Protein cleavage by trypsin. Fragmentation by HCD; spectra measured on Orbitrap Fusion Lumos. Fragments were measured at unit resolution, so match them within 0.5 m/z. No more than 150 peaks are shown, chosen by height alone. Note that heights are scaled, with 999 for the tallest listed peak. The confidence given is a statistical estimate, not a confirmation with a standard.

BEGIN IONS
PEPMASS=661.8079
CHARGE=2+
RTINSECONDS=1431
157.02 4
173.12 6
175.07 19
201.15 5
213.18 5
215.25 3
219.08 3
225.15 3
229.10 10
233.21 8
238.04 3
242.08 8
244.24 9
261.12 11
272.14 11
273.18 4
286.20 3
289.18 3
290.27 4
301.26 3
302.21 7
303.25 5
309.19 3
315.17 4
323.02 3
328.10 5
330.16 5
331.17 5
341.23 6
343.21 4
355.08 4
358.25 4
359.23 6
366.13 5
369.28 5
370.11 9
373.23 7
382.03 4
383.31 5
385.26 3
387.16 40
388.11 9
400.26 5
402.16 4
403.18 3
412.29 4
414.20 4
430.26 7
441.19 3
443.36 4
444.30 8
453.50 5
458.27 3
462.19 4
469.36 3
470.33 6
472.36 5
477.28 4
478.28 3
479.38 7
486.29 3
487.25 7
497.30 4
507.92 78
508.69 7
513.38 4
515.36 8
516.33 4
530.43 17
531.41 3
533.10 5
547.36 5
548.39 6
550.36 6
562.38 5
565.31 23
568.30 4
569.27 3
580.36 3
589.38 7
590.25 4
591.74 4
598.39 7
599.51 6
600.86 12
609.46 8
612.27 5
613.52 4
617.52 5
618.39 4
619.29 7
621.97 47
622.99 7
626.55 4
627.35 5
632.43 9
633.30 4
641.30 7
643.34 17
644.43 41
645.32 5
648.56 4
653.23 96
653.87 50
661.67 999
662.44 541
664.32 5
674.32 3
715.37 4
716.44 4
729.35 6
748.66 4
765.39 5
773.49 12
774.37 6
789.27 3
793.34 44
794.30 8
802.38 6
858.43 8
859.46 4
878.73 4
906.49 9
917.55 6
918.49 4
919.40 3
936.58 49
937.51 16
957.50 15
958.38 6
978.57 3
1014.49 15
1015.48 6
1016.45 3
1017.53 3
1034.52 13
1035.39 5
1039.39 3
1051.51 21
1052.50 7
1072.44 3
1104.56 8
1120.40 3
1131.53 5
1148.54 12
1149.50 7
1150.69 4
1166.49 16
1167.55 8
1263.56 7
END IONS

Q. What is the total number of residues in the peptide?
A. A total of 11 residues.

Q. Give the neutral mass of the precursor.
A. A neutral mass of 1321.601 Da follows from (m/z − 1.00728) × 2.

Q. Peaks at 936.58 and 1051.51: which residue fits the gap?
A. Delta = 114.93; match: aspartate (D) (residue mass 115.03).

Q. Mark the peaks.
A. y(1) +R at 175.07; y(2) +N at 289.18; y(4) +LQ at 530.43; y(6) +GE at 716.44; y(7) +G at 773.49; y(8) +Y at 936.58; y(9) +D at 1051.51; y(10) +D at 1166.49; b(2) +RD at 272.14; b(3) +D at 387.16; b(6) +YGG at 664.32; b(7) +E at 793.34; b(8) +L at 906.49; b(9) +Q at 1034.52; b(10) +N at 1148.54; y(3)-NH3 at 400.26; b(3)-NH3 at 370.11; b(10)-NH3 at 1131.53; a(2) at 244.24; a(3) at 359.23; parent-H2O^2+ at 653.23; b(3) isotope at 388.11; y(4) isotope at 531.41; y(7) isotope at 774.37; b(7) isotope at 794.30; y(8) isotope at 937.51; b(9) isotope at 1035.39; y(9) isotope at 1052.50; b(10) isotope at 1149.50; y(10) isotope at 1167.55

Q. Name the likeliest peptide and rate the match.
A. RDDYGGELQNR, 99%

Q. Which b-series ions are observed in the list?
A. b2, b3, b6, b7, b8, b9 and b10.

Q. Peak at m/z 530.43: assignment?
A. The m/z 530.43 peak is y(4), meaning the last 4 residues (LQNR), charge 1+.